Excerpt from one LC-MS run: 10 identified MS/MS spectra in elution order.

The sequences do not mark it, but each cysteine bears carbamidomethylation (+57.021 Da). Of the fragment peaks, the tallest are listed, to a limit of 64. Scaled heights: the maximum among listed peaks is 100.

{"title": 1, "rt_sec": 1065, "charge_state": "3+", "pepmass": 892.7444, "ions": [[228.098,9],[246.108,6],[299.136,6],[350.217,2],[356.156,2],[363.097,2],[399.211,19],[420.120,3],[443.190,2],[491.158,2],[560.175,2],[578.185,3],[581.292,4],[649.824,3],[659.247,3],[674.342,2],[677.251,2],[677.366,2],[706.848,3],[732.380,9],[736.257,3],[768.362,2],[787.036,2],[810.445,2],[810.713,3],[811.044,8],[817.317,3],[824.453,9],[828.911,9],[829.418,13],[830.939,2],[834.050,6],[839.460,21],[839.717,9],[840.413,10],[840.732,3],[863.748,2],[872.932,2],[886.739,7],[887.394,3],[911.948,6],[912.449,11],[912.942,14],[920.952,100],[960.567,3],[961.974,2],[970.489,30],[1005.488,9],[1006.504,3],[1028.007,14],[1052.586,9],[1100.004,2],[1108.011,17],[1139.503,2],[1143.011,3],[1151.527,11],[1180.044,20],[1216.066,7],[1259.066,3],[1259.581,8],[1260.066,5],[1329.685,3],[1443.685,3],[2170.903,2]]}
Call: SASAGSCDVPSPFNHRPGSHLDSHR isolated at M+1
ID confidence: 90%
Modified residues: only the fixed ones
Explained intensity: 69%
From protein: Drebrin (DBN1, Q16643)
Residues: 302-326
Peak labels: 228.098 -> b3-H2O, 246.108 -> b3, 299.136 -> b4-H2O, 356.156 -> b5-H2O, 363.097 -> internal-SCD, 399.211 -> y3, 420.120 -> internal-GSCD, 443.190 -> b6-H2O, 581.292 -> y10(2+), 649.824 -> y11(2+), 706.848 -> y12(2+), 736.257 -> b8, 810.713 -> y22(3+), 811.044 -> y22(3+) iso1, 817.317 -> b9-H2O, 828.911 -> y14(2+), 829.418 -> y14(2+) iso1, 839.717 -> y23(3+), 886.739 -> parent-NH3(3+), 911.948 -> y16-H2O(2+), 912.449 -> y16-NH3(2+), 920.952 -> y16(2+), 961.974 -> y17-NH3(2+), 970.489 -> y17(2+), 1005.488 -> y9, 1028.007 -> y18(2+), 1108.011 -> y19(2+), 1143.011 -> y20-NH3(2+), 1151.527 -> y20(2+), 1180.044 -> y21(2+), 1259.066 -> y23(2+)

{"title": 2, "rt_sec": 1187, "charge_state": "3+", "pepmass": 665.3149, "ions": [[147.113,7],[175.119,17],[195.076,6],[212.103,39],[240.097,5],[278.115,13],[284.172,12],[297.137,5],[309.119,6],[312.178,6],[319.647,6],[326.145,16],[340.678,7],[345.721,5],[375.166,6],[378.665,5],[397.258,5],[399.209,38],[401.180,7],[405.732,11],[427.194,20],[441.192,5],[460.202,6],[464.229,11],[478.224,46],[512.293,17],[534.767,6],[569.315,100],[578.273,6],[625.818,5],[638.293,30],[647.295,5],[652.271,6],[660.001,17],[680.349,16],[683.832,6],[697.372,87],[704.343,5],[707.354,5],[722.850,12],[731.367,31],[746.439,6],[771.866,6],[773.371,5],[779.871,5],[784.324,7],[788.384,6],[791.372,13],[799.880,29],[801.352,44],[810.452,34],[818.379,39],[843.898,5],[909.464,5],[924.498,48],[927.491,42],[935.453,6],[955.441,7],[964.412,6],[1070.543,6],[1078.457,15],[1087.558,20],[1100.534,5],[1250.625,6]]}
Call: (+42.01)-M(+15.99)TQNPNYYNLQGISHR
ID confidence: 90%
Modified residues: acetylation on the N-terminus and oxidation on M1
Explained intensity: 54%
From protein: U5 small nuclear ribonucleoprotein 200 kDa helicase (SNRNP200, O75643)
Residues: 1764-1779
Peak labels: 175.119 -> y1, 212.103 -> internal-NP, 278.115 -> internal-NY, 312.178 -> y2, 326.145 -> internal-NPN, 340.678 -> y6-NH3(2+), 375.166 -> internal-PNY, 399.209 -> y3, 405.732 -> y7(2+), 512.293 -> y4, 569.315 -> y5, 625.818 -> y10(2+), 652.271 -> internal-PNYYN, 680.349 -> y6-NH3, 697.372 -> y6, 722.850 -> y12-NH3(2+), 731.367 -> y12(2+), 779.871 -> y13-NH3(2+), 788.384 -> y13(2+), 810.452 -> y7, 843.898 -> y14-NH3(2+), 924.498 -> y8, 1070.543 -> y9-NH3, 1087.558 -> y9, 1250.625 -> y10

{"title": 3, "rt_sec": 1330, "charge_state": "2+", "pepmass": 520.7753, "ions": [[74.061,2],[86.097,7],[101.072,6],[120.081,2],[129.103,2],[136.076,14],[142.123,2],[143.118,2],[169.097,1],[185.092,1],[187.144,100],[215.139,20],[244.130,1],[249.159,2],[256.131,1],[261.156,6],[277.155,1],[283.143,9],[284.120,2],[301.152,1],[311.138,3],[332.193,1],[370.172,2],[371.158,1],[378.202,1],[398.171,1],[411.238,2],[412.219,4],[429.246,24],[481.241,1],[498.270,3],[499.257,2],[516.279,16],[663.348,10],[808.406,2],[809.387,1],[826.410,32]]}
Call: TIYFSPANK
ID confidence: 99%
Modified residues: none
Explained intensity: 95%
From protein: Protein disulfide-isomerase A3 (PDIA3, P30101)
Residues: 452-460
Peak labels: 74.061 -> a1, 86.097 -> imm L/I, 120.081 -> imm F, 129.103 -> y1-H2O, 136.076 -> imm Y, 169.097 -> internal-PA, 185.092 -> internal-SP, 187.144 -> a2, 215.139 -> b2, 244.130 -> y2-NH3, 249.159 -> internal-IY-CO, 256.131 -> internal-SPA, 261.156 -> y2, 277.155 -> internal-IY, 283.143 -> internal-PAN, 311.138 -> internal-YF, 332.193 -> y3, 370.172 -> internal-SPAN, 378.202 -> b3, 398.171 -> internal-YFS, 411.238 -> y4-H2O, 412.219 -> y4-NH3, 429.246 -> y4, 498.270 -> y5-H2O, 499.257 -> y5-NH3, 516.279 -> y5, 663.348 -> y6, 808.406 -> y7-H2O, 809.387 -> y7-NH3, 826.410 -> y7

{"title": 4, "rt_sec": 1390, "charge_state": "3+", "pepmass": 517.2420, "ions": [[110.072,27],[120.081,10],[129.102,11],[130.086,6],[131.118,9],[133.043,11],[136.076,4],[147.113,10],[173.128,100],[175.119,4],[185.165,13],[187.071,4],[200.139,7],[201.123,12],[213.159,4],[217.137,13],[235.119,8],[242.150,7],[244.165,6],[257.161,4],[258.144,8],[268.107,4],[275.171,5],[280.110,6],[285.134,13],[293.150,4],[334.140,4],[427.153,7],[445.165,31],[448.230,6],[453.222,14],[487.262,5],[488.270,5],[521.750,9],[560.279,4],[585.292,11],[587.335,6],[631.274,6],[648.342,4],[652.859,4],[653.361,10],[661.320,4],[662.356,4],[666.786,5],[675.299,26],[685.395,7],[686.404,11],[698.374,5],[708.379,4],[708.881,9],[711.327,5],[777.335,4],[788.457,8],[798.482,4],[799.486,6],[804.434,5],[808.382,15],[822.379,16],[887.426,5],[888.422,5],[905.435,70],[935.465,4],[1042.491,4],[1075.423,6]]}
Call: SLCFHPPGYSEQK
ID confidence: 99%
Modified residues: only the fixed ones
Explained intensity: 64%
From protein: Guanine nucleotide-binding protein-like 1 (GNL1, P36915)
Residues: 515-527
Peak labels: 110.072 -> imm H, 120.081 -> imm F, 129.102 -> y1-H2O, 130.086 -> y1-NH3, 133.043 -> imm C(cam), 136.076 -> imm Y, 147.113 -> y1, 173.128 -> a2, 201.123 -> b2, 235.119 -> internal-HP, 257.161 -> y2-H2O, 258.144 -> y2-NH3, 275.171 -> y2, 285.134 -> internal-FH, 445.165 -> internal-CFH, 453.222 -> y8(2+), 521.750 -> y9(2+), 631.274 -> internal-PPGYSE, 666.786 -> y11-NH3(2+), 675.299 -> y11(2+), 711.327 -> y6, 808.382 -> y7, 887.426 -> y8-H2O, 888.422 -> y8-H2O iso1, 905.435 -> y8, 1042.491 -> y9

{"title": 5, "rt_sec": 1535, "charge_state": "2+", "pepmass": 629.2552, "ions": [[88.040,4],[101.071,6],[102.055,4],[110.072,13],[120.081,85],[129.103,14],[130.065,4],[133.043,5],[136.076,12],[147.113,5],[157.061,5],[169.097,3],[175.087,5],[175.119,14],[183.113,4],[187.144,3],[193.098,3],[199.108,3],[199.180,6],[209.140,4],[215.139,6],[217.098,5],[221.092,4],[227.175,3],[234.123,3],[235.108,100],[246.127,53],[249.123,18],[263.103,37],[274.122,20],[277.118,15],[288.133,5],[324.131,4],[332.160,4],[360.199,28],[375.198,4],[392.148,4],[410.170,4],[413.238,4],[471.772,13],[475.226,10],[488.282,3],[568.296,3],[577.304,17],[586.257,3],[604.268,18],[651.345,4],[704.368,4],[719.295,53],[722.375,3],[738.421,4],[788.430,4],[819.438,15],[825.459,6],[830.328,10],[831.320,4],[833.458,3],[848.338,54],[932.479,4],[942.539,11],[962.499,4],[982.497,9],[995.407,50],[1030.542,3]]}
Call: DFFEDEN(+0.98)GQR
ID confidence: 99%
Modified residues: deamidation on N7
Explained intensity: 62%
From protein: Fatty acid CoA ligase Acsl3 (ACSL3, O95573)
Residues: 549-558
Peak labels: 88.040 -> a1, 101.071 -> imm Q, 102.055 -> imm E, 120.081 -> imm F, 175.119 -> y1, 235.108 -> a2, 249.123 -> internal-FE-CO, 263.103 -> b2, 277.118 -> internal-FE, 360.199 -> y3, 392.148 -> internal-FED, 410.170 -> b3, 475.226 -> y4, 586.257 -> y5-H2O, 604.268 -> y5, 719.295 -> y6, 830.328 -> y7-H2O, 848.338 -> y7, 995.407 -> y8

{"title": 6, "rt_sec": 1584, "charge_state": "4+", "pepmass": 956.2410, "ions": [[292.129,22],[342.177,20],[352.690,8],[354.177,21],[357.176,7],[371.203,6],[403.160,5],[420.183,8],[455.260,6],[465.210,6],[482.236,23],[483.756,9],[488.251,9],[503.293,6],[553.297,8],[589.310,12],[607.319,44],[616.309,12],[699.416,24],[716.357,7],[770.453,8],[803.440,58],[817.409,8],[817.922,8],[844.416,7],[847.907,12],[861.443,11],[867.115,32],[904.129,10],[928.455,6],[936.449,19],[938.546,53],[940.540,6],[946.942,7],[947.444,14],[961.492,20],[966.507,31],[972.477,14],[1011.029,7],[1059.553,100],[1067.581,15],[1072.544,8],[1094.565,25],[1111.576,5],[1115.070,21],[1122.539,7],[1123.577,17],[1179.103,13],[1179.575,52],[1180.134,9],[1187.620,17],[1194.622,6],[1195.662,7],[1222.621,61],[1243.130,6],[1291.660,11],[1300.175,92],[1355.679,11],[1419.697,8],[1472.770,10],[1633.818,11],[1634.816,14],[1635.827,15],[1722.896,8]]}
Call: HIPTSAPVYQQPQQQPVAQSYGGYKEPAAPVSIQR isolated at M+1
ID confidence: 90%
Modified residues: none
Explained intensity: 76%
From protein: LIM and SH3 domain protein 1 (LASP1, Q14847)
Residues: 163-197
Peak labels: 292.129 -> internal-YQ, 352.690 -> b7(2+), 354.177 -> internal-QQP, 357.176 -> internal-PTSA, 482.236 -> internal-QQPQ, 483.756 -> b9(2+), 488.251 -> internal-PVYQ, 503.293 -> y4, 553.297 -> internal-PTSAPV, 589.310 -> b6-H2O, 607.319 -> b6, 616.309 -> internal-PVYQQ, 699.416 -> y6, 770.453 -> y7, 803.440 -> b8, 867.115 -> y24(3+), 938.546 -> y9, 961.492 -> y18(2+), 966.507 -> b9, 1011.029 -> y19(2+), 1059.553 -> y20(2+), 1067.581 -> y10, 1094.565 -> b10, 1115.070 -> y21-NH3(2+), 1123.577 -> y21(2+), 1179.103 -> y22-NH3(2+), 1187.620 -> y22(2+), 1194.622 -> a11, 1222.621 -> b11, 1243.130 -> y23-NH3(2+), 1291.660 -> y24-NH3(2+), 1300.175 -> y24(2+), 1355.679 -> y25-NH3(2+), 1419.697 -> y26-NH3(2+), 1472.770 -> y14, 1634.816 -> y30-NH3(2+), 1635.827 -> y15, 1722.896 -> y16

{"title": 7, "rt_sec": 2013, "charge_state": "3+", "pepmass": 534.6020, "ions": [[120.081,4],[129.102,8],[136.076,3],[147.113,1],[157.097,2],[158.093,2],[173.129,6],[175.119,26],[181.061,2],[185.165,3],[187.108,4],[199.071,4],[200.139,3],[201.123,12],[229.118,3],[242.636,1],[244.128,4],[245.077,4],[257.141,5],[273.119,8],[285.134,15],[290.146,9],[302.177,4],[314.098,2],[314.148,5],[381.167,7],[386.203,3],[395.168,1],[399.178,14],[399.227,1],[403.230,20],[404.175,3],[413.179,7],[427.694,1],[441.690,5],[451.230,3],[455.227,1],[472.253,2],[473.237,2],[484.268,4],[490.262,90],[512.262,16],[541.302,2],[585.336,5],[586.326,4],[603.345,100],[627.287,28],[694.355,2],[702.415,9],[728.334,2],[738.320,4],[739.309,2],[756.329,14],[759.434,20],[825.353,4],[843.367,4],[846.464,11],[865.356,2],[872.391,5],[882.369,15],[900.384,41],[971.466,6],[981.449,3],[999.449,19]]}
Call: HFNLDESGVLSLDR
ID confidence: 99%
Modified residues: none
Explained intensity: 92%
From protein: Hypoxia up-regulated protein 1 (HYOU1, Q9Y4L1)
Residues: 542-555
Peak labels: 120.081 -> imm F, 129.102 -> internal-GV-CO, 157.097 -> internal-GV, 158.093 -> y1-NH3, 173.129 -> internal-LS-CO, 175.119 -> y1, 201.123 -> internal-LS, 229.118 -> internal-LD, 244.128 -> internal-SGV, 245.077 -> internal-DE, 257.141 -> a2, 273.119 -> y2-NH3, 285.134 -> b2, 290.146 -> y2, 302.177 -> y5(2+), 314.148 -> b5(2+), 381.167 -> b3-H2O, 386.203 -> y3-NH3, 399.178 -> b3, 403.230 -> y3, 413.179 -> b7-H2O(2+), 441.690 -> b8-H2O(2+), 472.253 -> y4-H2O, 473.237 -> y4-NH3, 484.268 -> a4, 490.262 -> y4, 512.262 -> b4, 585.336 -> y5-H2O, 603.345 -> y5, 627.287 -> b5, 702.415 -> y6, 728.334 -> a6, 738.320 -> b6-H2O, 739.309 -> b6-NH3, 756.329 -> b6, 759.434 -> y7, 825.353 -> b7-H2O, 843.367 -> b7, 846.464 -> y8, 872.391 -> a8, 882.369 -> b8-H2O, 900.384 -> b8, 981.449 -> b9-H2O, 999.449 -> b9

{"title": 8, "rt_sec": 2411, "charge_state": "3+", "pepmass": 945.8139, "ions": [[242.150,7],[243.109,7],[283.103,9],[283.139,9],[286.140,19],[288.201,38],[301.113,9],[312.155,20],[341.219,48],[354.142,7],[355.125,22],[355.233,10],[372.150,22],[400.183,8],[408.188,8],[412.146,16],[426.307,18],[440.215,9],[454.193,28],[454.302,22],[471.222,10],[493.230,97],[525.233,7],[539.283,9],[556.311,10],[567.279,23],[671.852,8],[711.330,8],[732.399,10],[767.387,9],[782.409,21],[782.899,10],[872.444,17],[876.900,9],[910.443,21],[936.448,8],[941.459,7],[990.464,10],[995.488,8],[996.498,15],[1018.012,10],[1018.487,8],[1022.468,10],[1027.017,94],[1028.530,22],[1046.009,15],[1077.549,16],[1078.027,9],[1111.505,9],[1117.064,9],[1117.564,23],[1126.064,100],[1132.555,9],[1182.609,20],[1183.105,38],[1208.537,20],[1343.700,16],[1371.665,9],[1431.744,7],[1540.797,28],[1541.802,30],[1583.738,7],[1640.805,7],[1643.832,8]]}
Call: ANGEVLPTPGQETPTPIHDLSASDFLK isolated at M+1
ID confidence: 90%
Modified residues: none
Explained intensity: 54%
From protein: LysM and putative peptidoglycan-binding domain-containing protein 1 (LYSMD1, Q96S90)
Residues: 133-159
Peak labels: 243.109 -> b3, 283.103 -> internal-NGE-H2O, 283.139 -> internal-PGQ, 286.140 -> internal-GEV, 301.113 -> internal-NGE, 354.142 -> b4-H2O, 355.125 -> b4-NH3, 372.150 -> b4, 400.183 -> internal-NGEV, 454.193 -> b5-NH3, 471.222 -> b5, 567.279 -> b6-NH3, 671.852 -> y12(2+), 767.387 -> y7, 782.409 -> b8, 941.459 -> y17-NH3(2+), 995.488 -> y9, 996.498 -> y9 iso1, 1018.012 -> y19-H2O(2+), 1018.487 -> y19-NH3(2+), 1027.017 -> y19(2+), 1077.549 -> y20(2+), 1078.027 -> b21(2+), 1117.064 -> y21-H2O(2+), 1117.564 -> y21-NH3(2+), 1126.064 -> y21(2+), 1132.555 -> y10, 1182.609 -> y22(2+), 1183.105 -> y22(2+) iso1, 1540.797 -> y14, 1541.802 -> y14 iso1

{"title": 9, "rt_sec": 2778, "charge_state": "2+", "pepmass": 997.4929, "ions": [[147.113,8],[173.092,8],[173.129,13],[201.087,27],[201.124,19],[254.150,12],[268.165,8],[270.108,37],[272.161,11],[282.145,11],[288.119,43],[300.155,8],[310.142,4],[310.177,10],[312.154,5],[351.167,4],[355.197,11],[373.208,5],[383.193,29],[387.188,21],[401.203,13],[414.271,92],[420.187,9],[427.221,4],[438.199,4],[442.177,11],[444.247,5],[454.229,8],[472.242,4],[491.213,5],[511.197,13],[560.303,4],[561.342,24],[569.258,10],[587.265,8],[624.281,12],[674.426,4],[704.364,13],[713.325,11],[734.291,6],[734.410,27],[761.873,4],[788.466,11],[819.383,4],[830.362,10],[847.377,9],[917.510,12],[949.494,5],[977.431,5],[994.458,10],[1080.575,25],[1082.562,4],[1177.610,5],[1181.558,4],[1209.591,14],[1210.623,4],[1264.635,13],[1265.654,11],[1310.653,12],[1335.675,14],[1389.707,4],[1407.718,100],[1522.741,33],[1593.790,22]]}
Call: AESLADPTEYENLFPGLK
ID confidence: 99%
Modified residues: none
Explained intensity: 72%
From protein: Coatomer subunit beta' (COPB2, P35606)
Residues: 785-802
Peak labels: 147.113 -> y1, 173.092 -> a2, 173.129 -> internal-SL-CO, 201.087 -> b2, 201.124 -> internal-SL, 254.150 -> internal-SLA-H2O, 268.165 -> internal-PGL, 270.108 -> b3-H2O, 272.161 -> internal-SLA, 288.119 -> b3, 300.155 -> internal-LAD, 373.208 -> a4, 383.193 -> b4-H2O, 387.188 -> internal-SLAD, 401.203 -> b4, 414.271 -> y4, 444.247 -> a5, 454.229 -> b5-H2O, 472.242 -> b5, 491.213 -> internal-PTEY, 561.342 -> y5, 569.258 -> b6-H2O, 587.265 -> b6, 674.426 -> y6, 704.364 -> y12(2+), 761.873 -> y13(2+), 788.466 -> y7, 917.510 -> y8, 1080.575 -> y9, 1310.653 -> y11, 1389.707 -> y12-H2O, 1407.718 -> y12, 1522.741 -> y13, 1593.790 -> y14

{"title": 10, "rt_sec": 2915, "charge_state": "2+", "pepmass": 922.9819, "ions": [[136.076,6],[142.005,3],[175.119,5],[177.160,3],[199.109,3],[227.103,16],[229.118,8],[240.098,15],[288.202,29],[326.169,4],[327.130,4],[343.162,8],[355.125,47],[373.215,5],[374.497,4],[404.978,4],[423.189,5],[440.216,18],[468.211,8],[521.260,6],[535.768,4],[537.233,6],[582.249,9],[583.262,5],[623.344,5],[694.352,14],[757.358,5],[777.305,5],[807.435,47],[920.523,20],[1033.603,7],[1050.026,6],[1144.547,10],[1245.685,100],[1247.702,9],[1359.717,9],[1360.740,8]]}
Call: QQDLNPDLILQYDIR isolated at M+1
ID confidence: 90%
Modified residues: none
Explained intensity: 77%
From protein: DNA polymerase alpha catalytic subunit (POLA1, P09884)
Residues: 931-945
Peak labels: 136.076 -> imm Y, 175.119 -> y1, 229.118 -> internal-DL, 240.098 -> b2-NH3, 288.202 -> y2, 326.169 -> internal-PDL, 327.130 -> internal-NPD, 343.162 -> internal-DLN, 355.125 -> b3-NH3, 440.216 -> internal-DLNP, 468.211 -> b4-NH3, 582.249 -> b5-NH3, 623.344 -> y10(2+), 694.352 -> y5, 807.435 -> y6, 920.523 -> y7, 1033.603 -> y8, 1245.685 -> y10, 1359.717 -> y11

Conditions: Organism of origin: Homo sapiens. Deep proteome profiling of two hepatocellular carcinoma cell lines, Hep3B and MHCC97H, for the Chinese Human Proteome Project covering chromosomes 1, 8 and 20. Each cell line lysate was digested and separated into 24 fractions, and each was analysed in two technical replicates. Sample conditions: run type: fraction series; strain: Hep3B; material: cells; health: hepatocellular carcinoma; method: Q Exactive, data-dependent LC-MS/MS; fraction: fraction 6. Acquired with HCD fragmentation.